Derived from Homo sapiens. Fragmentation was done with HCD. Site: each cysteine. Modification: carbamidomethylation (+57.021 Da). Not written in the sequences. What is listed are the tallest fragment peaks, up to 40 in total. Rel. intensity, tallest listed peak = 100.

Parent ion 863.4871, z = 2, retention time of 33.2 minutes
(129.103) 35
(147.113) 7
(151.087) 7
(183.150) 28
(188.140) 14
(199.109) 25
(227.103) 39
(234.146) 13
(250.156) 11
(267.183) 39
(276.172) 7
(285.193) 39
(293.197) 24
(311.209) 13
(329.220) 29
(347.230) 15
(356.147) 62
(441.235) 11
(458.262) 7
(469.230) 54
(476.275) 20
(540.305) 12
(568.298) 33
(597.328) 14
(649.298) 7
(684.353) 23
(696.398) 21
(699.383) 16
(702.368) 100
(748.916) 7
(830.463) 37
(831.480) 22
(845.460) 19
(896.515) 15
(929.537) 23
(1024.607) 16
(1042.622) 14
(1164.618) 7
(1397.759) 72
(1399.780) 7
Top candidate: KTVPEELVKPEELSK
Confidence: 0.99
Modified residues: none
Calculated mass: 1724.9560 Da
Matched intensity: 72%
Bonds covered: 10 of 14
Source protein: Pre-mRNA-processing factor 19 (PRPF19, Q9UMS4)
Location: 192-206
Precursor neutral mass: 1724.960 Da
Order taken from the database: K1-T2, P4-E6, P10-E11
Ion assignments: 147.113 y1 | 234.146 y2 | 347.230 y3 | 476.275 y4 | 702.368 y6 | 830.463 y7 | 929.537 y8 | 1042.622 y9 | 1397.759 y12 | 699.383 y12++ | 748.916 y13++ | 329.220 b3 | 684.353 b6 | 896.515 b8 | 1024.607 b9 | 129.103 y1-H2O | 458.262 y4-H2O | 311.209 b3-H2O | 199.109 PE-CO internal | 227.103 PE internal | 356.147 PEE internal | 469.230 PEEL internal | 568.298 PEELV internal | 696.398 PEELVK internal